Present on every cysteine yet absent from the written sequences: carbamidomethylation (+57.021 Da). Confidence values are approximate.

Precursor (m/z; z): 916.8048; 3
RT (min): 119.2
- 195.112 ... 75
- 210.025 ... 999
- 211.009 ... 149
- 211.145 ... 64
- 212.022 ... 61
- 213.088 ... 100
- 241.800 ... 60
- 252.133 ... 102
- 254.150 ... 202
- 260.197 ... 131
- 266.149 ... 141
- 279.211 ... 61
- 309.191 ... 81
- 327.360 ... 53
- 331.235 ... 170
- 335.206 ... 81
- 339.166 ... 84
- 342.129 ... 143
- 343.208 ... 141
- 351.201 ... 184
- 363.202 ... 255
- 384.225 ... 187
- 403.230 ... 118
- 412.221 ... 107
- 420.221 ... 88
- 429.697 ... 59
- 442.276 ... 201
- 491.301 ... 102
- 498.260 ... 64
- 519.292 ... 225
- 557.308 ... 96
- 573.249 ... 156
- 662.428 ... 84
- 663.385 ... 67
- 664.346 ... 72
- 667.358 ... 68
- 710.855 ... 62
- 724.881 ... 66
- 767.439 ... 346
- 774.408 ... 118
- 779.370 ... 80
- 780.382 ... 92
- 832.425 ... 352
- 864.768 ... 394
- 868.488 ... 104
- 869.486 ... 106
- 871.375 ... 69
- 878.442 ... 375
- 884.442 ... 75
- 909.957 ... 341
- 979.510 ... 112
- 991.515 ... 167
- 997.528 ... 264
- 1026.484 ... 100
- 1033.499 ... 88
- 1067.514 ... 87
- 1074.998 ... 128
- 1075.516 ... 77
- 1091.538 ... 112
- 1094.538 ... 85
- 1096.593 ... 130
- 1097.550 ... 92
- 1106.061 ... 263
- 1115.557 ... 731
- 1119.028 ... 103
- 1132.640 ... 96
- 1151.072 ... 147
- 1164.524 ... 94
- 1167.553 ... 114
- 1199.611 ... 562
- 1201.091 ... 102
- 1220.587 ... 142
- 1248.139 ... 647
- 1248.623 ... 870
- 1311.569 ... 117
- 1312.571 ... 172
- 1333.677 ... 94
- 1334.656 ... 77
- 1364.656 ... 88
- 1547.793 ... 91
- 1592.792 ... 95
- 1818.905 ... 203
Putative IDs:
  VGPPPAPSGGLPGTDNSDQARDFALALK (confidence 0.90)
Chemical formula: C120H190N34O40
Calculated monoisotopic mass: 2747.3879 Da
Mass error: +1.7 ppm
Bond coverage: 11 of 27
Stretches of unproven order: V1-G2, P7-L11, P12-D15, N16-D18, Q19-D22, F23-L25, L27-K28
Matched peaks: internal-GPP (252.133); b3 (254.150); y2 (260.197); internal-PPA (266.149); y3 (331.235); b4 (351.201); internal-PPPA (363.202); internal-PSGGL (412.221); a6 (491.301); b6 (519.292); y6 (662.428); y13++ (724.881); y25+++ (832.425); y26+++ (864.768); y17++ (909.957); y22++ (1115.557); y10 (1132.640); y23++ (1151.072); y24++ (1199.611); b25-NH3++ (1201.091); y25++ (1248.139); y17 (1818.905)

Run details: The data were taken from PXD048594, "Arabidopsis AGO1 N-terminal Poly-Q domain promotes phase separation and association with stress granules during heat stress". The sample was taken from Arabidopsis thaliana. Sample details: material: seedlings, GFP immunoprecipitate. Enzyme used for proteolysis: trypsin. What were the spectra measured on? Q Exactive Plus.